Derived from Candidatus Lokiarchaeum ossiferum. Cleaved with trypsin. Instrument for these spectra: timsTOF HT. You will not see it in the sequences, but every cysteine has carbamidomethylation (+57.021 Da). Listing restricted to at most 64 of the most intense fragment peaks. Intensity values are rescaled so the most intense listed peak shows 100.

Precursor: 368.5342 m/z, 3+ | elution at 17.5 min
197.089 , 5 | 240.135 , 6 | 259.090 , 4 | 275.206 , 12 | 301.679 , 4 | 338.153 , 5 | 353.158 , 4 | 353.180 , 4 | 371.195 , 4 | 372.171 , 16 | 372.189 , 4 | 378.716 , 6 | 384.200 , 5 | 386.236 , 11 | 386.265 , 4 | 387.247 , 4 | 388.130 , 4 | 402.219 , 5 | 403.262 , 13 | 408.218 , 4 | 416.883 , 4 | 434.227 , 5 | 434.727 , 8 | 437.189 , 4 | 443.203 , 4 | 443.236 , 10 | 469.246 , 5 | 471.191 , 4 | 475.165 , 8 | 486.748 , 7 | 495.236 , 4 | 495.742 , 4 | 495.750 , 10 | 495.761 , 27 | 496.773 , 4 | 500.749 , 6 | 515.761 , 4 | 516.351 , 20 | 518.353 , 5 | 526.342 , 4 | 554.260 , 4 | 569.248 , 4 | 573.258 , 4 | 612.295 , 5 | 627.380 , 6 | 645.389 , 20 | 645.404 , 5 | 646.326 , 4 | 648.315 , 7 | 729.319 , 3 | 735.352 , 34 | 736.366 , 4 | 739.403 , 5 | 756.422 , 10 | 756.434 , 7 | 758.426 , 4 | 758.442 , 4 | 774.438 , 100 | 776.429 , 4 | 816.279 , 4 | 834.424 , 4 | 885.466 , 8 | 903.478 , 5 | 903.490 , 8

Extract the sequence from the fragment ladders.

Precursor m/z 368.5342, charge 3+, neutral mass 1102.581 Da.

y series from the C-terminal end, starting value H2O + H+ (19.018):
y2 275.206: +256.188 = tentatively K + K
y3 403.262: +128.056 = Q
y4 516.351: +113.089 = L/I
y5 645.389: +129.038 = E
y6 774.438: +129.049 = E
y7 903.478: +129.040 = E
Remainder from the last y ion to MH+: 200.11 = possibly L/I + S, or T + V

So far the sequence reads [200.11 Da]EEELQ[256.188 Da], with masses in place of the unread parts. Mass does not tell L from I, so L stands for either.

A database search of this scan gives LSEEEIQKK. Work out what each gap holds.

LS weighs 200.116, for the gap of 200.11.
KK weighs 256.190, for the gap of 256.188.
Its calculated mass is 1102.587 Da, and the precursor gives 1102.581.

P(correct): 99%
Peak labels: {"y2 +KK": 275.206, "y3 +Q": 403.262, "y4 +I": 516.351, "y5 +E": 645.389, "y6 +E": 774.438, "y7 +E": 903.478, "y8(2+) +S": 495.761, "y3-17": 386.236, "y5-18": 627.380, "y6-18": 756.422, "y6-18(2+)": 378.716, "y7-18": 885.466, "y7-18(2+)": 443.236, "y8-18(2+)": 486.748, "int(EIQ-18)": 353.180, "int(EIQ)": 371.195, "int(SEEE)": 475.165}